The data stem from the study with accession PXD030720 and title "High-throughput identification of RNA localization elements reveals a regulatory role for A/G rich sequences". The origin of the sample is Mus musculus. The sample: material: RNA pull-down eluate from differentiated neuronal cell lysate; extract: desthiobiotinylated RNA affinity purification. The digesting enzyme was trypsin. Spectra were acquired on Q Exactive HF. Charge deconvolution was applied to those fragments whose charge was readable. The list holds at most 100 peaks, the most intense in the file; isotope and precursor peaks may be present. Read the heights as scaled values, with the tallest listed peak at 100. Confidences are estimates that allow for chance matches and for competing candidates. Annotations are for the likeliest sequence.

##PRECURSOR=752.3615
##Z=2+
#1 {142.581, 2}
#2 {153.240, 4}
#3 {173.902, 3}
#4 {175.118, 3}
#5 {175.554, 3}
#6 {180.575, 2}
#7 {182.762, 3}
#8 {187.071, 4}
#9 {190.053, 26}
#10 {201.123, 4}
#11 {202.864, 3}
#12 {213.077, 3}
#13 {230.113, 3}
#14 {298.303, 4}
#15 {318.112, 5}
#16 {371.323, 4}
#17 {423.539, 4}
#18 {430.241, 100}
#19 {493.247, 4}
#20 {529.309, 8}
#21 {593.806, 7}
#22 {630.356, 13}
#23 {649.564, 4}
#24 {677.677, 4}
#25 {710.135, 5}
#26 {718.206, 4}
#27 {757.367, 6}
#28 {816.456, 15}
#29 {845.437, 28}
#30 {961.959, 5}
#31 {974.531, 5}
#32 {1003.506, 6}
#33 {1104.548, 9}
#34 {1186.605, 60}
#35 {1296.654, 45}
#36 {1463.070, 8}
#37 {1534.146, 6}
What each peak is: y(4) 430.241, y(12) 1186.605, y(13)-H2O 1296.654, b(1) 190.053, y(8) 816.456, y(6) 630.356, y(5) 529.309, y(12)++ 593.806, y(10) 974.531, b(2) 318.112, int. VT 201.123, y(1) 175.118
Best hit: (+42.01)-M(+15.99)QPDGTSVTVPGTR
Reliability: 99%
Modified residues: acetylation on the N-terminus and oxidation on M1
Elemental formula: C61H102N18O24S
Calculated monoisotopic mass: 1502.7035 Da
Backbone bonds with an ion: 8 of 13
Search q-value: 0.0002
Protein: Tyrosine--tRNA ligase (Yars1, A2A7S7)
Location: 1-14
Protein's organism: Mus musculus
Precursor neutral mass: 1502.708 Da